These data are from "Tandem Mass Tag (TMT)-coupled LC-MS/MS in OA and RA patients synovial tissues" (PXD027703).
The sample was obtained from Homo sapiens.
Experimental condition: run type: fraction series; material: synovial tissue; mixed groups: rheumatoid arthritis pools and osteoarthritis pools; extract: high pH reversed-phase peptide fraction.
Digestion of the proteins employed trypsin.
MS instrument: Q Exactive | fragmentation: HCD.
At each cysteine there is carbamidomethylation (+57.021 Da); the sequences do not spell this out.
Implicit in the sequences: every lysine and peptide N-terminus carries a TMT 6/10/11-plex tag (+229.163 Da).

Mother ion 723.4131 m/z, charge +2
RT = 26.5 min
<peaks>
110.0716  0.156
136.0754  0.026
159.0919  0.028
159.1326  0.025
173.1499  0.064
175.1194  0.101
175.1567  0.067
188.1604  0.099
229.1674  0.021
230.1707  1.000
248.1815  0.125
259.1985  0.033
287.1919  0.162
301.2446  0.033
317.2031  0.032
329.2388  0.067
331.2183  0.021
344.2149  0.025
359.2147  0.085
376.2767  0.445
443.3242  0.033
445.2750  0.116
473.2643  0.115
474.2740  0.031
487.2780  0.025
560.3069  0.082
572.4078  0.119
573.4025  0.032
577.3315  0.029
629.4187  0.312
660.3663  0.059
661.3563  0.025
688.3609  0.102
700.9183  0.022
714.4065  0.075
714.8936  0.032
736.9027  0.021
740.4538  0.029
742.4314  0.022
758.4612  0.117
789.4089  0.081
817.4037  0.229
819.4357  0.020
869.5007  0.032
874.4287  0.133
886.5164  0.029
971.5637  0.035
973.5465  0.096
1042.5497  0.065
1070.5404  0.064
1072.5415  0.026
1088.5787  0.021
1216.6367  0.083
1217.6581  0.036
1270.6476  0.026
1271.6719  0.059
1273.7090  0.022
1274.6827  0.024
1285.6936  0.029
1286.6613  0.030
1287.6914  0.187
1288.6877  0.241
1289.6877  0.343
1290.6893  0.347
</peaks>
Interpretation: GWSQEGPVK
ID confidence: almost certain, 99%
Precursor mass error: +2.5 ppm; Share of listed intensity explained: 57%; Backbone bonds with an ion: 7 of 8; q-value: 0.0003; Taxon: Homo sapiens; Order not fixed by the main ion series: P7-V8
What each peak is: immonium W (159.0919), intact tag (230.1707), a1+ (259.1985), b1+ (287.1919), y1+ (376.2767), a2+ (445.2750), b2+ (473.2643), y7++ (487.2780), b3+ (560.3069), y3+ (572.4078), y4+ (629.4187), a4+ (660.3663), b4+ (688.3609), parent-H2O++ (714.4065), parent-NH3++ (714.8936), y5-H2O+ (740.4538), y5+ (758.4612), a5+ (789.4089), b5+ (817.4037), y6-NH3+ (869.5007), b6+ (874.4287), y6+ (886.5164), y7+ (973.5465), a8+ (1042.5497), b8+ (1070.5404)